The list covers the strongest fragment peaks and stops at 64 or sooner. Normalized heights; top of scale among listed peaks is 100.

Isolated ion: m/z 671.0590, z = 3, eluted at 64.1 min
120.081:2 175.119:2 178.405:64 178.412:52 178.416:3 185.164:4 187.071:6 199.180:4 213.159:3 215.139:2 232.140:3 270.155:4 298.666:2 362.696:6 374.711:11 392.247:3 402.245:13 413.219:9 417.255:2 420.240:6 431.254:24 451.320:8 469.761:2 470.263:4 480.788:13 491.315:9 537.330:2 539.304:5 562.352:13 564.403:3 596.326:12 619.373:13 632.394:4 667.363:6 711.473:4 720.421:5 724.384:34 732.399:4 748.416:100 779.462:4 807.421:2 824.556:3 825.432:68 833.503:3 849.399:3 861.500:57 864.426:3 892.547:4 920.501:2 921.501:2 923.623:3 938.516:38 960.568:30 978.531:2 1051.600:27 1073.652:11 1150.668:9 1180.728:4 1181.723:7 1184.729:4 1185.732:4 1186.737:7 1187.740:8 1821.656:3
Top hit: [TMTpro]-SVAGEIVLITGAGHGIGR
Confidence: secure
Lower-ranked matches: none found
PTMs: a TMTpro tag on the N-terminus
Chemical formula: C82[13C]7H152N24[15N]2O26
Calculated monoisotopic mass: 2010.1547 Da
Mass error: +0.3 ppm
Bonds covered: 16 of 17
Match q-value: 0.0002
Protein match: 17-beta-hydroxysteroid dehydrogenase 13 (HSD17B13, Q7Z5P4)
Protein's organism: Homo sapiens
Observed mass: 2010.155 Da
Order not shown by the fragments: G15-I16
Peaks accounted for: 748.416 is b5 | 825.432 is y9 | 861.500 is b6 | 938.516 is y10 | 724.384 is y8 | 960.568 is b7 | 1051.600 is y11 | 562.352 is b3 | 402.245 is y4 | 619.373 is b4 | 596.326 is y6 | 1073.652 is b8 | 491.315 is b2 | 413.219 is y9(2+) | 1150.668 is y12 | 1187.740 is b9 M+1 | 1186.737 is b9 | 667.363 is y7 | 362.696 is y8(2+) | 187.071 is internal-GE | 539.304 is y5 | 720.421 is a5 | 185.164 is internal-IV-CO | 270.155 is y5(2+) | 833.503 is a6 | 213.159 is internal-IV | 392.247 is b1 | 232.140 is y2 | 921.501 is y10-H2O M+1 | 175.119 is y1 | 469.761 is y10(2+) | 215.139 is internal-IT | 298.666 is y6(2+) | 920.501 is y10-H2O | 807.421 is y9-H2O

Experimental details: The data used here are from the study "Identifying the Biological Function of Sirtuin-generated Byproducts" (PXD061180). Material from Homo sapiens was analysed. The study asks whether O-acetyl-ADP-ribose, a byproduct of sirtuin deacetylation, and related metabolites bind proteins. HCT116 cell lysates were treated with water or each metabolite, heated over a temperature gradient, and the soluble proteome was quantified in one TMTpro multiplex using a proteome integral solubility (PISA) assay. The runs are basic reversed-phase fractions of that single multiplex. Proteins were digested with trypsin. Fragmentation was carried out by HCD, with Orbitrap Fusion Lumos as the instrument.